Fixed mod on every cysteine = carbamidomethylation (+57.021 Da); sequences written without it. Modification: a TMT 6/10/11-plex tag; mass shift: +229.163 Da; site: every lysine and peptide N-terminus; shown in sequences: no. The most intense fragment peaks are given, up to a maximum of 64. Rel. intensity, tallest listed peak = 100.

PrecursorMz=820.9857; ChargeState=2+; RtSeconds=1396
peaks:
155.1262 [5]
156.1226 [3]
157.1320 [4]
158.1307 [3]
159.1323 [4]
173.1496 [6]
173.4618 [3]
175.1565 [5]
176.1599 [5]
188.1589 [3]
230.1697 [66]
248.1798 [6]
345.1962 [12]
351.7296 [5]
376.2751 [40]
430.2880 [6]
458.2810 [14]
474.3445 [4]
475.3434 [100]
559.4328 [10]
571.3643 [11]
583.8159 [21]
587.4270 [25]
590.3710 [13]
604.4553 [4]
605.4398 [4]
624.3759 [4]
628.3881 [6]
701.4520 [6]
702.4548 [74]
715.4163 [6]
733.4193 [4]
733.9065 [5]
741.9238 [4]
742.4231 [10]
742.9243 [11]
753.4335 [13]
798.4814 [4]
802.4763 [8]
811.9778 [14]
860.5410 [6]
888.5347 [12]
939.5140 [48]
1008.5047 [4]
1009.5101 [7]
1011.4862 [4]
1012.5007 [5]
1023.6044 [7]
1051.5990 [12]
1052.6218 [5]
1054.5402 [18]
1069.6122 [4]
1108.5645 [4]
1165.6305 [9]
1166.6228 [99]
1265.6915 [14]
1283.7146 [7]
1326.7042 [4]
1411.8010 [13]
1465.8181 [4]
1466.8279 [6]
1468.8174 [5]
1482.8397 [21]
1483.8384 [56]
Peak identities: 376.28 y1 +K; 475.34 y2 +V; 590.37 y3 +D; 753.43 y4 +Y; 939.51 y5 +W; 1054.54 y6 +D; 587.43 b1 +K; 702.45 b2 +D; 888.53 b3 +W; 1051.60 b4 +Y; 1166.62 b5 +D; 583.82 b5^2; 1265.69 b6 +V; 559.43 a1; 860.54 a3; 1023.60 a4; 811.98 precursor-18^2; 230.17 intact tag
Peptide: KDWYDVK [almost certain, 99%]
PTMs: only the fixed ones
Elemental formula: C69[13C]12H124N13[15N]3O19
Calculated monoisotopic mass: 1639.9542 Da
Neutral mass: 1639.957 Da
Residues whose order the peaks leave open: none

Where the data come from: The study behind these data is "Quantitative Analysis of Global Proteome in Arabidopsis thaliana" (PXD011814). Species sampled: Arabidopsis thaliana. Experimental condition: material: seedling. Digestion of the proteins employed trypsin. Recorded with HCD fragmentation (instrument: Q Exactive).